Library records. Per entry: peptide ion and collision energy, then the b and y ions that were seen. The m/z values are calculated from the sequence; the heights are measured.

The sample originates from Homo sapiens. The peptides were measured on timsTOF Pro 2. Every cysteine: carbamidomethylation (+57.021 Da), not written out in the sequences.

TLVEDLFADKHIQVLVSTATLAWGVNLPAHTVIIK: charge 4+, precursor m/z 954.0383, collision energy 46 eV
724.425 55 y13²⁺
759.943 58 y14²⁺
805.433 65 b14²⁺
878.546 62 y8
889.467 71 b8
991.630 45 y9
1041.068 100 b19²⁺
1091.591 18 b20²⁺
1105.673 71 y10
1183.652 50 b22²⁺
1261.763 8 y12
1354.737 19 b25²⁺
1518.879 70 y14

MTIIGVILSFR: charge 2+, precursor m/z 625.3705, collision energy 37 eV
233.095 32 b2
346.180 21 b3
409.219 32 y3
459.264 25 b4
516.285 36 b5
522.303 27 y4
635.388 27 y5
734.456 65 y6
791.477 100 y7
904.561 72 y8
1017.646 31 y9
1118.693 38 y10

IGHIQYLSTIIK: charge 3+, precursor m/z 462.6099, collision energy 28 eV
308.172 100 b3
373.281 48 y3
421.256 61 b4
549.314 58 b5
561.361 61 y5
674.445 71 y6
712.378 87 b6
837.508 62 y7
912.494 23 b8
965.567 81 y8

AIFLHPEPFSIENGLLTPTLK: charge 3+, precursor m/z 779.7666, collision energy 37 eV
260.197 42 y2
332.197 39 b3
453.248 51 b8²⁺
458.297 82 y4
526.782 70 b9²⁺
559.345 52 y5
570.298 60 b10²⁺
582.340 59 b5
626.840 57 b11²⁺
643.372 88 y12²⁺
672.429 78 y6
691.361 73 b12²⁺
776.893 100 b14²⁺
785.513 33 y7
808.435 35 b7
833.435 67 b15²⁺
842.535 63 y8
889.977 49 b16²⁺
905.488 38 b8
940.501 65 b17²⁺
956.578 77 y9
1052.556 49 b9
1085.620 37 y10
1139.588 63 b10
1198.704 25 y11
1252.672 33 b11
1285.736 54 y12
1381.715 36 b12

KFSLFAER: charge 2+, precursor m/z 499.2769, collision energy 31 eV
363.203 49 b3
375.199 27 y3
522.267 38 y4
623.355 63 b5
635.351 31 y5
694.392 30 b6
722.383 63 y6
823.435 36 b7
869.452 100 y7